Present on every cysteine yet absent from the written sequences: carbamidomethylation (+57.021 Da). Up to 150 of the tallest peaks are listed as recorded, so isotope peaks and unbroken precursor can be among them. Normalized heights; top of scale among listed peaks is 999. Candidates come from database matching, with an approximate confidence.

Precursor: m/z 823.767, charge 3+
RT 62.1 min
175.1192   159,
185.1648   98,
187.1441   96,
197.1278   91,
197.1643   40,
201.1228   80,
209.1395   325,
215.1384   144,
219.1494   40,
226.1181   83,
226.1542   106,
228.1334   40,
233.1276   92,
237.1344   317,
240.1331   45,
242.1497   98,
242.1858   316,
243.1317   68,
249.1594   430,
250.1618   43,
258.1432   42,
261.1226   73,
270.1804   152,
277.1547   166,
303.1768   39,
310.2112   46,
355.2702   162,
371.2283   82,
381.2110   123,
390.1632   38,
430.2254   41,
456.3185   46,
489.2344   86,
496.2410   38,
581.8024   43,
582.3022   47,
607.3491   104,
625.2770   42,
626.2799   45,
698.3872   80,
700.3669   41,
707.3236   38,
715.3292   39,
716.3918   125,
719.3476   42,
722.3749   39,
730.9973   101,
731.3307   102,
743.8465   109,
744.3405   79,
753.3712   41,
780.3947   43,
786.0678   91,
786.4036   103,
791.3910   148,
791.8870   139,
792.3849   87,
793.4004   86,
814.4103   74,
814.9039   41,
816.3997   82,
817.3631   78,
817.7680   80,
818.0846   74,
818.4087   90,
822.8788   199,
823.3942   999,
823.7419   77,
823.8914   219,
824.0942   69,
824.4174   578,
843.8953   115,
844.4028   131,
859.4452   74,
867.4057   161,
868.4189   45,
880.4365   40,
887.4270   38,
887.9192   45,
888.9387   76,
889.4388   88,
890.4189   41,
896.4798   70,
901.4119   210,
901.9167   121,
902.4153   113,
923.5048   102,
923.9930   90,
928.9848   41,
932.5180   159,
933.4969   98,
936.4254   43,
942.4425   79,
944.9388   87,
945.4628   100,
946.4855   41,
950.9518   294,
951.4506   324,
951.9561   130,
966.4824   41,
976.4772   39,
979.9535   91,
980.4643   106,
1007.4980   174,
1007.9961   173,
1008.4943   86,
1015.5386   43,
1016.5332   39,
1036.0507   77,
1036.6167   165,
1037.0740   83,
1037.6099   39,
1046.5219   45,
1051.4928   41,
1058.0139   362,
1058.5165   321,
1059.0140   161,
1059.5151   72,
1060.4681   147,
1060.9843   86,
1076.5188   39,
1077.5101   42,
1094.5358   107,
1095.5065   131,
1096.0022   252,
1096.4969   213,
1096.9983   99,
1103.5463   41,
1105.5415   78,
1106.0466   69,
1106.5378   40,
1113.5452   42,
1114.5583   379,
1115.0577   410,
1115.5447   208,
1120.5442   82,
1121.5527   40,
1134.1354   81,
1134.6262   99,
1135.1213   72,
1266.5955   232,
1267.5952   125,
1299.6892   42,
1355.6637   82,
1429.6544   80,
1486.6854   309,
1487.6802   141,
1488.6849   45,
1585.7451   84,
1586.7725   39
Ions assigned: 240.13 is int TVG-H2O | 242.19 is b2 | 258.14 is int TVG | 277.15 is y2-NH3 | 355.27 is b3 | 381.21 is y3 | 456.32 is b4 | 496.24 is y4 | 625.28 is y5 | 715.33 is y12²⁺ | 743.85 is y13²⁺ | 753.37 is y6 | 786.07 is y21³⁺ | 786.40 is y21³⁺ isotope | 817.77 is precursor-H2O³⁺ | 818.08 is precursor-NH3³⁺ | 843.90 is y15²⁺ | 844.40 is y15²⁺ isotope | 867.41 is y7 | 901.41 is y16²⁺ | 901.92 is y16²⁺ isotope | 902.42 is y16²⁺ 2nd isotope | 942.44 is y17-NH3²⁺ | 950.95 is y17²⁺ | 951.45 is y17²⁺ isotope | 951.96 is y17²⁺ 2nd isotope | 966.48 is y8 | 1007.50 is y18²⁺ | 1008.00 is y18²⁺ isotope | 1008.49 is y18²⁺ 2nd isotope | 1036.05 is b19-H2O²⁺ | 1058.01 is y19²⁺ | 1058.52 is y19²⁺ isotope | 1059.01 is y19²⁺ 2nd isotope | 1059.52 is y19²⁺ 3rd isotope | 1076.52 is y9-H2O | 1077.51 is y9-NH3 | 1094.54 is y9 | 1105.54 is y20-H2O²⁺ | 1106.05 is y20-H2O²⁺ isotope | 1114.56 is y20²⁺ | 1115.06 is y20²⁺ isotope | 1266.60 is y11 | 1267.60 is y11 isotope | 1429.65 is y12 | 1486.69 is y13 | 1487.68 is y13 isotope | 1488.68 is y13 2nd isotope | 1585.75 is y14
Possible identities: {"LKLTIVDTVGYGDQVNKEDSFK": 0.99}
Elemental formula: C110H177N27O37
Calculated monoisotopic mass: 2468.2799 Da
Explained intensity: 39%
Backbone bonds with an ion: 18 of 21
From protein: Septin (A0A7M7Q455)
Organism: Nasonia vitripennis
Observed mass: 2468.279 Da

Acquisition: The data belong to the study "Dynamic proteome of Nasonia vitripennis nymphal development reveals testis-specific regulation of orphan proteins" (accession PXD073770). The sample analysed here came from Nasonia vitripennis. The protein sample was treated with trypsin for digestion. Acquired on Q Exactive HF.